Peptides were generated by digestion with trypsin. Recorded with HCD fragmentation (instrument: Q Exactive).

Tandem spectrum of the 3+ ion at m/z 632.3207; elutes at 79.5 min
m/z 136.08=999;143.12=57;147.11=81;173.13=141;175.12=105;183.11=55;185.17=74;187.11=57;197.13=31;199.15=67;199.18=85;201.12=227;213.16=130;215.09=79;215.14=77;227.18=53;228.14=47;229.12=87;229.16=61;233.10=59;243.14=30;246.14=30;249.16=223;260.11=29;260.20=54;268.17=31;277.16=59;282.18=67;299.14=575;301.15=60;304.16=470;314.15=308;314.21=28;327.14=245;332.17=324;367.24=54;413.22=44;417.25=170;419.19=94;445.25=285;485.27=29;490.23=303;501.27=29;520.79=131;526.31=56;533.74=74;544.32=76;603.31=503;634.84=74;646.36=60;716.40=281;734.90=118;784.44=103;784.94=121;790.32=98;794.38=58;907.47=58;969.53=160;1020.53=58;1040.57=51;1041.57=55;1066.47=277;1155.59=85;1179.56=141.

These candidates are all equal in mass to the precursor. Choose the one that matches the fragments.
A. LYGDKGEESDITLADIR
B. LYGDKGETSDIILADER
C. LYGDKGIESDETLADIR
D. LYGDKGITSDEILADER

LYGDKGETSDIILADER, listed as B.

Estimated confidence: firm
Ion assignments: Y immonium = 136.08, y1 = 175.12, int(II-CO) = 199.18, int(DI-CO) = 201.12, int(II) = 227.18, int(DI) = 229.12, a2 = 249.16, b2 = 277.16, int(GDK) = 301.15, y2 = 304.16, y3 = 419.19, y4 = 490.23, b10 2+ = 533.74, y5 = 603.31, y6 = 716.40, b10 = 1066.47, b11 = 1179.56